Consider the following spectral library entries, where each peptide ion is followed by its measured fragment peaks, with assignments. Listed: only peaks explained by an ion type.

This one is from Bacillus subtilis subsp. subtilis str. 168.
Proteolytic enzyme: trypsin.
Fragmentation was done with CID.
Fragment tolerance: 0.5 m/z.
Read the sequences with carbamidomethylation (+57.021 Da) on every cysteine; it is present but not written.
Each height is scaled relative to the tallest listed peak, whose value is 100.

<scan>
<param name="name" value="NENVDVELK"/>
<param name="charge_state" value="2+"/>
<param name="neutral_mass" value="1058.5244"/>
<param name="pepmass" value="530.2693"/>
<m_z>260.26 358.21 457.26 473.39 521.20 603.41 702.54 800.36 913.45 945.62</m_z>
<h>16 32 71 23 64 100 58 16 55 21</h>
<label>"y2" "b3" "b4" "y8++" "prec-H2O++" "y5" "y6" "b7" "b8" "y8"</label>
</scan>
Match probability: 0.90

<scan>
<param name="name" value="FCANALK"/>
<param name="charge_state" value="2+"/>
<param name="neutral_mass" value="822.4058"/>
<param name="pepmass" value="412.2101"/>
<m_z>308.08 331.42 338.81 403.27 445.37 516.34 517.41 660.46 676.48</m_z>
<h>32 5 6 52 8 100 14 5 21</h>
<label>"b2" "y3" "y6++" "prec-H2O++" "y4" "y5" "y5 M+1" "b6-NH3" "y6"</label>
</scan>
Match probability: 0.99

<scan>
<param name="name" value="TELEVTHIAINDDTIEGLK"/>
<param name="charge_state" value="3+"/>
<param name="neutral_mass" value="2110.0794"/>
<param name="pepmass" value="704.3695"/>
<m_z>660.43 671.10 673.32 810.71 819.93 884.62 890.58 941.19 983.28 994.47 1004.64</m_z>
<h>15 17 13 14 13 38 24 100 15 26 24</h>
<label>"y6" "y18+++" "b6" "b7" "y15++" "y16++" "y8" "y17++" "b18++" "b9" "y9"</label>
</scan>
Match probability: 0.99

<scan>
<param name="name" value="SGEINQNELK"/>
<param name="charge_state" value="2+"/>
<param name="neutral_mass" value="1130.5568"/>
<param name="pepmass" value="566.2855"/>
<m_z>260.24 274.11 359.19 387.24 389.31 430.00 484.25 485.28 494.36 501.22 503.34 523.10 557.16 612.27 629.49 631.43 745.41 746.41 855.49 858.54 859.56 872.48 968.56 985.51</m_z>
<h>9 23 12 11 7 8 8 9 10 15 29 30 97 13 8 21 100 12 8 33 8 7 8 10</h>
<label>"y2" "b3" "a4" "b4" "y3" "y7++" "b5-NH3" "y4-H2O or y8-H2O++" "y8++" "b5" "y4" "y9++" "prec-H2O++" "b6-NH3" "b6" "y5" "y6" "y6 M+1" "b8-NH3" "y7" "y7 M+1" "b8" "b9-NH3" "b9"</label>
</scan>
Match probability: 0.99

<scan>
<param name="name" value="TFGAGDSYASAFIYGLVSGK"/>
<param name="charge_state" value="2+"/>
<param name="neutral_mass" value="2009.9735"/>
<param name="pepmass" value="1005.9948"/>
<m_z>390.30 549.16 560.39 618.24 723.47 724.51 781.41 799.48 836.59 837.58 852.44 853.47 882.28 957.67 983.56 984.68 1054.60 1055.66 1141.62 1142.77 1157.67 1175.64 1212.70 1213.77 1288.76 1375.88 1376.85 1462.91 1463.93 1621.91 1634.88 1636.01 1702.86</m_z>
<h>9 9 24 8 62 22 15 14 41 12 24 9 40 9 72 54 44 14 100 32 8 9 97 46 8 30 15 24 18 9 20 20 14</h>
<label>"y4" "b6" "y6" "b7-H2O" "y7" "y7 M+1" "b8-H2O" "b8" "y8" "y8 M+1" "b9-H2O" "b9-H2O M+1" "y18++" "b10" "y9" "y9 M+1" "y10" "y10 M+1" "y11" "y11 M+1" "b12-H2O" "b12" "y12" "y12 M+1" "b13" "y13" "y13 M+1" "y14" "y14 M+1" "b16" "y16" "y16 M+1" "b17-H2O"</label>
</scan>
Match probability: 0.99

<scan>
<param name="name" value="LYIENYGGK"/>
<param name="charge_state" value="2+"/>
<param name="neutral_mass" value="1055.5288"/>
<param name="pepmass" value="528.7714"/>
<m_z>249.14 277.12 390.56 424.34 519.59 520.60 538.42 667.41 668.54 780.50 781.59 910.62 943.68</m_z>
<h>26 20 7 3 22 10 4 27 9 100 16 4 6</h>
<label>"a2" "b2" "b3" "y4" "b4" "b4 M+1" "y5" "y6" "y6 M+1" "y7" "y7 M+1" "b8" "y8"</label>
</scan>
Match probability: 0.99